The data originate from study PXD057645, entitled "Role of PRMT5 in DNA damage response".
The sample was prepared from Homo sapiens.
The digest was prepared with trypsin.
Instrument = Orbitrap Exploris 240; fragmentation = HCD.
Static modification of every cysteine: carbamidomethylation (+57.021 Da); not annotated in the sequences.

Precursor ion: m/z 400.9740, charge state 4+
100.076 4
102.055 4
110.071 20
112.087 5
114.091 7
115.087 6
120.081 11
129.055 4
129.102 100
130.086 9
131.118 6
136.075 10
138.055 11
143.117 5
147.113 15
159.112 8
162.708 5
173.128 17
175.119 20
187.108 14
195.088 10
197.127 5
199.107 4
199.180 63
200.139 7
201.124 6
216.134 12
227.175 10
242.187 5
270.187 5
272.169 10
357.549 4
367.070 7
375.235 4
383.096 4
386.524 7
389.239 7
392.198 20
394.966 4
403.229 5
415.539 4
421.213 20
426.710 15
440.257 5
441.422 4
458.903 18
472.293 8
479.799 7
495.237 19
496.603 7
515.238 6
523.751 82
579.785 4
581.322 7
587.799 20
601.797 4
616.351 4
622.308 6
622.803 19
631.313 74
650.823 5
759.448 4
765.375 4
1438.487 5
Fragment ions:
175.119	y1+
272.169	y2+
765.375	y5+
426.710	y6++
495.237	y7++
523.751	y8++
587.799	y9++
392.198	y9+++
631.313	y10++
421.213	y10+++
458.903	y11+++
496.603	y12+++
227.175	b2+
375.235	b7++
515.238	y8-NH3++
622.308	y10-H2O++
622.803	y10-NH3++
199.180	a2+
173.128	internal LS-CO
195.088	internal GH
201.124	internal LS
216.134	internal SK
110.071	imm H
112.087	imm R-NH3
136.075	imm Y
Sequence: LLLSKGHSCYR[Methyl]PR (confidence 85%)
Elemental formula: C70H117N23O18S
Theoretical neutral mass: 1599.8668 Da
Precursor mass error: +0.1 ppm
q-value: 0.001
From protein: Small ribosomal subunit protein eS6 (RPS6, P62753)
Protein positions: 75-87
Organism: Homo sapiens
Order taken from the database: C9-R11